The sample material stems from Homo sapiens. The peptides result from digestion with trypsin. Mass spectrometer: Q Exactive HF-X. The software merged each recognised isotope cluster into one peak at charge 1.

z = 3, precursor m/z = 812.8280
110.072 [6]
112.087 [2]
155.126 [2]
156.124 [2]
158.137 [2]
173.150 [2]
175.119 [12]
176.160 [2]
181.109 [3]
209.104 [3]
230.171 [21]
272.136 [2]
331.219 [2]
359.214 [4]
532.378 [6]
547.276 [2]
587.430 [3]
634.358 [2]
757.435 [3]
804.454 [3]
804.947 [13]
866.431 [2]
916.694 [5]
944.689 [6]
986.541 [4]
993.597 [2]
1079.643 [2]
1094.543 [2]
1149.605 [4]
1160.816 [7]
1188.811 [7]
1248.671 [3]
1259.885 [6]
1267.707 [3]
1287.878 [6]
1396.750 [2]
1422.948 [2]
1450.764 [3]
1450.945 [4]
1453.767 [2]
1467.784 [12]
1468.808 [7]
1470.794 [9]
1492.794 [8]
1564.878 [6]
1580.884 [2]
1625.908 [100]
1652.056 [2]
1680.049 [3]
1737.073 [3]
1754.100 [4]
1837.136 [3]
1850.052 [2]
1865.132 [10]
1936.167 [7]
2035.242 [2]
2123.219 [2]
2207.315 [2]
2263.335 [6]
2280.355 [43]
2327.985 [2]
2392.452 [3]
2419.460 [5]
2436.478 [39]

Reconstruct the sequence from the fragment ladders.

For precursor m/z 812.8280 and charge 3+: neutral mass 2435.462 Da.

The y series is read from the C-terminus and starts from water plus a proton (19.018):
y1 175.119: +156.101 = R
y? 757.435: +582.316 = a stretch of undetermined residues
y? 986.541: +229.106 = a gap that could be Q + T
y? 1149.605: +163.064 = Y
y? 1248.671: +99.066 = V
y? 1492.794: +244.123 = a gap that could be F + P, or L/I + M
y? 1850.052: +357.258 = K(+229.16)
Going from the last y ion to the whole peptide (MH+): 586.42 = K(+229.16) with the terminal +229.16

The b series goes from the N-terminus, and its starting value is a proton (1.007):
b1 587.430: +586.423 = K(+229.16) with the terminal +229.16
b2 944.689: +357.259 = K(+229.16)
b4 1188.811: +244.122 = a gap that could be F + P, or L/I + M
b5 1287.878: +99.067 = V
b6 1450.945: +163.067 = Y
b8 1680.049: +229.104 = a gap that could be Q + T
b9 1737.073: +57.024 = G
b10 1865.132: +128.059 = Q
b11 1936.167: +71.035 = A
b12 2035.242: +99.075 = V
Between the last b ion and the whole peptide (MH+ - H2O): 383.22 = a stretch of undetermined residues

Across the two ladders, b 2035.242 to the complement of y 175.119: 227.12 = a gap that could be L/I + N, or Q + V

From these steps alone: (tmt)-K(tmt)K(tmt)<gap 244.122>VY<gap 229.104>GQAV<gap 227.12>R.

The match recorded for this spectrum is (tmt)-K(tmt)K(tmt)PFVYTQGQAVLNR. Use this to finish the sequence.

244.122: PF, 244.121 by calculation
229.104: TQ, 229.106 by calculation
227.12: LN, 227.127 by calculation
The whole peptide comes to 2435.462 Da, against 2435.462 measured.

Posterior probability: 99%
Marked peaks: 2436.478: precursor, 230.171: intact tag, 175.119: y1, 1865.132: b10, 1492.794: y13, 1188.811: b4, 1936.167: b11, 1160.816: a4, 1287.878: b5, 1259.885: a5, 944.689: b2, 916.694: a2, 1149.605: y10, 1450.945: b6, 986.541: y9, 1680.049: b8, 1837.136: a10, 757.435: y7, 587.430: b1, 1248.671: y11, 1737.073: b9, 2035.242: b12, 1422.948: a6, 1850.052: y14, 272.136: y2-NH3, 112.087: R-NH3 immonium, 1652.056: a8